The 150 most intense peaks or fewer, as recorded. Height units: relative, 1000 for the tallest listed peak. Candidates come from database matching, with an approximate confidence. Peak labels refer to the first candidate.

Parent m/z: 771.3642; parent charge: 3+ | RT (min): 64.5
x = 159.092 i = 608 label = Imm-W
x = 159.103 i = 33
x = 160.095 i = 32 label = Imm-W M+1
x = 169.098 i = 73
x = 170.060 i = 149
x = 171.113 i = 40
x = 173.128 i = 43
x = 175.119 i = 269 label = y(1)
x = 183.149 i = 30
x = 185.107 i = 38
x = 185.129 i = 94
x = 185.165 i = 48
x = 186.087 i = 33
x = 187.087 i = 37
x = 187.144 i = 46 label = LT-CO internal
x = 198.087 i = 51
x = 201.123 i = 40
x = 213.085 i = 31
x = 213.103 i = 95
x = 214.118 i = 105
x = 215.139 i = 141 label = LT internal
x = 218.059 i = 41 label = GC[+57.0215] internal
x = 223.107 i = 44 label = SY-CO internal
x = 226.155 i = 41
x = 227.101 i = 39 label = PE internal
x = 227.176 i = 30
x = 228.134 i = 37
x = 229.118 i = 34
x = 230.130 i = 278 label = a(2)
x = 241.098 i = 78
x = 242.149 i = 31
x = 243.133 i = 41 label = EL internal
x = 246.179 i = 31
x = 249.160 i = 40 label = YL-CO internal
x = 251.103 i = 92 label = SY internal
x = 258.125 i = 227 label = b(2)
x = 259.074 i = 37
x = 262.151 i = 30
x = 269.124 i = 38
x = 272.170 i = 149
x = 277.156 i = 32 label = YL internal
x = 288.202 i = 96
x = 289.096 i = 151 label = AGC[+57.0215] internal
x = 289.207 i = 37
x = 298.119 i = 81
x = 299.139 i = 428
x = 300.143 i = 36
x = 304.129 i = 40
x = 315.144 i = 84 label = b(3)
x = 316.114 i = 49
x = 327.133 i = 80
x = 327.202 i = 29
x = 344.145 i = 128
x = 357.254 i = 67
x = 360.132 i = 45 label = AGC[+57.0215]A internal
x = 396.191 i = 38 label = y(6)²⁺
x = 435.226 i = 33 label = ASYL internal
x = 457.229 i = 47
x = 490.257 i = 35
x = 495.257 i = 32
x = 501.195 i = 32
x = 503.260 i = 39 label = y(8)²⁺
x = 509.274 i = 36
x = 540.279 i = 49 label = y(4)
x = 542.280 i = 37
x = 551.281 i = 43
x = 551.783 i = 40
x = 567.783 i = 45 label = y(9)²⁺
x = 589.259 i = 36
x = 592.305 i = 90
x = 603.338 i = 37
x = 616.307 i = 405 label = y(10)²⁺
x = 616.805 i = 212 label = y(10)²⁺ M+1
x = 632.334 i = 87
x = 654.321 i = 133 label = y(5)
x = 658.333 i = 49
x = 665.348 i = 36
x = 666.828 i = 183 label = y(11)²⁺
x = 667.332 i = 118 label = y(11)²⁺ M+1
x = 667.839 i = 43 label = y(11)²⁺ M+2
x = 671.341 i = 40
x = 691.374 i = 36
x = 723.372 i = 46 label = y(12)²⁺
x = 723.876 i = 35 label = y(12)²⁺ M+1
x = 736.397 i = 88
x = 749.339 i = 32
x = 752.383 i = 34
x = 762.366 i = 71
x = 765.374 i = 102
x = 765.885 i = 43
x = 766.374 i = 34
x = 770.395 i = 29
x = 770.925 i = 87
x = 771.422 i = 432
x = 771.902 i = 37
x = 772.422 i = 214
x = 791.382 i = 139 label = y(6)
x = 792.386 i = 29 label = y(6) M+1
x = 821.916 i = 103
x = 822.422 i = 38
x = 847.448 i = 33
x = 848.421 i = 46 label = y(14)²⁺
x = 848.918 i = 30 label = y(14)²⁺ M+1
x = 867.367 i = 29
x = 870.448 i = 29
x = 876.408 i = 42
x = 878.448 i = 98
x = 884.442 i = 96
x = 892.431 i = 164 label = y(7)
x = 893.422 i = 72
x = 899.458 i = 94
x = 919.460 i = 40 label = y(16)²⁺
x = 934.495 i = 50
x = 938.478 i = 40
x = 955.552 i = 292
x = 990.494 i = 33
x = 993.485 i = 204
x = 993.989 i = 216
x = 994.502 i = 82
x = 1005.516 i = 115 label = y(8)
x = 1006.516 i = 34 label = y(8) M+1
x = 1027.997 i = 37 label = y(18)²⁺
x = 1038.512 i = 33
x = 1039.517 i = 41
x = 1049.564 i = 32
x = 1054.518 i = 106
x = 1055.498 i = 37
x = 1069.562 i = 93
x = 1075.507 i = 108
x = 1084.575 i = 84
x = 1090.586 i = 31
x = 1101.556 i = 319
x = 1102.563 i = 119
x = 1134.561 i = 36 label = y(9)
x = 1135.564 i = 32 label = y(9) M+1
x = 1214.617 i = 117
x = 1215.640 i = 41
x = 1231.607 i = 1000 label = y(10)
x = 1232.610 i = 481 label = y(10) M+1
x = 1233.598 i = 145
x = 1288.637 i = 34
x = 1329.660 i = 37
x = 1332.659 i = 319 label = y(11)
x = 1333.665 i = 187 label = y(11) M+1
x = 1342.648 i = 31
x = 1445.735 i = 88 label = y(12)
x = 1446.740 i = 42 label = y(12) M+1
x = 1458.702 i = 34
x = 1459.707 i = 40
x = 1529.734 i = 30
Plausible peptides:
1. WAGC[+57.0215]AASYLTPELTHNTTYR (confidence 99%)
Explained intensity: 46%
Backbone bonds with an ion: 14 of 19
Observed mass: 2311.071 Da
Order not fixed by the main ion series: W1-A2, S7-Y8, T17-Y19

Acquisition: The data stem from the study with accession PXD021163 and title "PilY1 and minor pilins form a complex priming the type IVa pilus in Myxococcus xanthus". Sample organism: Myxococcus xanthus DK 1622. Recorded for this sample: strain: DK1622 derivative. The protease here was trypsin. MS/MS acquired on Q Exactive.